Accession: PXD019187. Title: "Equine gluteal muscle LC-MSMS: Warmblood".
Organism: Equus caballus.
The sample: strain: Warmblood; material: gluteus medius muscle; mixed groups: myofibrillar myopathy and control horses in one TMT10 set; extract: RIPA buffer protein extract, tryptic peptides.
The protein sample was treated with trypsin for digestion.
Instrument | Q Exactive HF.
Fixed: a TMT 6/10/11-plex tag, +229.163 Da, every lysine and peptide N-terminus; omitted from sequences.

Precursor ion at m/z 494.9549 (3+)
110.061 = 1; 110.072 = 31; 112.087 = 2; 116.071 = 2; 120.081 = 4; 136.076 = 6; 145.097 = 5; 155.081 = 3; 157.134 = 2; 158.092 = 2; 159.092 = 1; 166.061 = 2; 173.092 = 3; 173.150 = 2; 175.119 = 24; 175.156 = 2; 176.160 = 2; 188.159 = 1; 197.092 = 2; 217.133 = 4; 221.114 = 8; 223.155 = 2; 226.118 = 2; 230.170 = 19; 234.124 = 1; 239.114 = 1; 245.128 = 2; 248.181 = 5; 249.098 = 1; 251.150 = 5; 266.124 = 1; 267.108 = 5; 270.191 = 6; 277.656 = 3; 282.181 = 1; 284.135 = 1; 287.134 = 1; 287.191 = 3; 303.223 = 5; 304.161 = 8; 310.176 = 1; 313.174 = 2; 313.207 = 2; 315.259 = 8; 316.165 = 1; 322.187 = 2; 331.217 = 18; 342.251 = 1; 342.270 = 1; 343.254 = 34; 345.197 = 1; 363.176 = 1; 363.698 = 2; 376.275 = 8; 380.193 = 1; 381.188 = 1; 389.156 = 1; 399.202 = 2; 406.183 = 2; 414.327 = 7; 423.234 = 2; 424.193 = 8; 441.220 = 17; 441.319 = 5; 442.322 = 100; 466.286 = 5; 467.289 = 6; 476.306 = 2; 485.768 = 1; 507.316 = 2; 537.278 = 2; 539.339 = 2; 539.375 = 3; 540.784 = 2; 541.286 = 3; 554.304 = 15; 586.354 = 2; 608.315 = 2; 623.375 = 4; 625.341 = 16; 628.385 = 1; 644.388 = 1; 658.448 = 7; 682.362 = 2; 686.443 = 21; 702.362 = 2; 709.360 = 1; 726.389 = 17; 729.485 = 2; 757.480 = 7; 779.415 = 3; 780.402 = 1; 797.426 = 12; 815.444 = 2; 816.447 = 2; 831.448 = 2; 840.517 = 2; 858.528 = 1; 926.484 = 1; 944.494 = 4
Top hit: LVPFATALHER (prob. 99%)
Calculated mass: 1481.8557 Da | Error: -8.7 ppm | Bond coverage: 10 of 10 | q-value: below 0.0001 | Protein: Apolipoprotein A-IV (APOA4, F6RZ27) | Protein positions: 83-93 | Species: Equus caballus | Precursor neutral mass: 1481.843 Da | Residues whose order the peaks leave open: none
Peak assignments: 442.322 b2, 343.254 b1, 110.072 H immonium, 175.119 y1, 686.443 b4, 230.170 tag ion, 726.389 y6, 441.220 y3, 625.341 y5, 554.304 y4, 797.426 y7, 315.259 a1, 221.114 y3^2, 424.193 y3-17, 304.161 y2, 414.327 a2, 658.448 a4, 757.480 b5, 267.108 int HE, 251.150 int LH, 145.097 int AT-28, 217.133 int PF-28, 120.081 F immonium, 944.494 y8, 173.092 int AT, 277.656 y4^2, 155.081 int AT-18, 779.415 y7-18, 539.375 b3, 322.187 int ALH, 158.092 y1-17, 245.128 int PF, 729.485 a5, 840.517 b6-18, 423.234 int TALH, 537.278 y4-17, 223.155 int LH-28, 112.087 R-17 immonium, 313.174 y5^2, 363.698 y6^2, 608.315 y5-17, 239.114 int HE-28, 249.098 int HE-18, 380.193 int LHE, 709.360 y6-17, 287.134 y2-17, 858.528 b6, 780.402 y7-17, 926.484 y8-18, 316.165 int PFA